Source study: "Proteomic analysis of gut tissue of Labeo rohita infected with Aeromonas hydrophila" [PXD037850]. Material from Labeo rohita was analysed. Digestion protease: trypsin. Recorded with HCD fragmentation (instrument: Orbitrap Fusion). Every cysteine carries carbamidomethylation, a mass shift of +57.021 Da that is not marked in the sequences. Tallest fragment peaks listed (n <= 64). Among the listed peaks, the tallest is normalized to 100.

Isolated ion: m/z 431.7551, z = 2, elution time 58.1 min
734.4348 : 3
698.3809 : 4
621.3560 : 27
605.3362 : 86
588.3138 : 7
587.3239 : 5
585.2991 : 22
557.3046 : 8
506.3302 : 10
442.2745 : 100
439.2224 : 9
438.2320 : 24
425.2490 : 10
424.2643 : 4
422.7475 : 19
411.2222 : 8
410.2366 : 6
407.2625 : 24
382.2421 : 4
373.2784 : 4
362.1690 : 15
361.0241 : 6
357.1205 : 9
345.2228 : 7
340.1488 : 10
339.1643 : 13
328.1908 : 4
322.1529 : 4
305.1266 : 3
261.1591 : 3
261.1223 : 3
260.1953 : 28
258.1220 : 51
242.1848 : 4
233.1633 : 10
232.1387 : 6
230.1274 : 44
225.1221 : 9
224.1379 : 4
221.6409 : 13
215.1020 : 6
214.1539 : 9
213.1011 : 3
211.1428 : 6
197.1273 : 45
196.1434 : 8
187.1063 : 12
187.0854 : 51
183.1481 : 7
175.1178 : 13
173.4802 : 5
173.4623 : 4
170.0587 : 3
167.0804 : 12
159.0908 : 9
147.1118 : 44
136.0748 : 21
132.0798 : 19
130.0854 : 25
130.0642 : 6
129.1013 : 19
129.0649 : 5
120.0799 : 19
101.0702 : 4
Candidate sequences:
  QLDVFIK (confidence 99%)
Modified residues: none
Molecular formula: C41H67N9O11
Monoisotopic mass: 861.4960 Da
Intensity explained: 34%
Cleavages seen: 6 of 6
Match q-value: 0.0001
Precursor neutral mass: 861.496 Da
Matched peaks: 101.0702 -> a1, 120.0799 -> F immonium, 129.1013 -> y1-H2O, 130.0854 -> y1-NH3, 147.1118 -> y1, 214.1539 -> a2, 224.1379 -> b2-H2O, 225.1221 -> b2-NH3, 242.1848 -> y2-H2O, 260.1953 -> y2, 339.1643 -> b3-H2O, 340.1488 -> b3-NH3, 362.1690 -> DVF internal, 407.2625 -> y3, 422.7475 -> prec-H2O^2+, 438.2320 -> b4-H2O, 506.3302 -> y4, 585.2991 -> b5-H2O, 621.3560 -> y5, 698.3809 -> b6-H2O, 734.4348 -> y6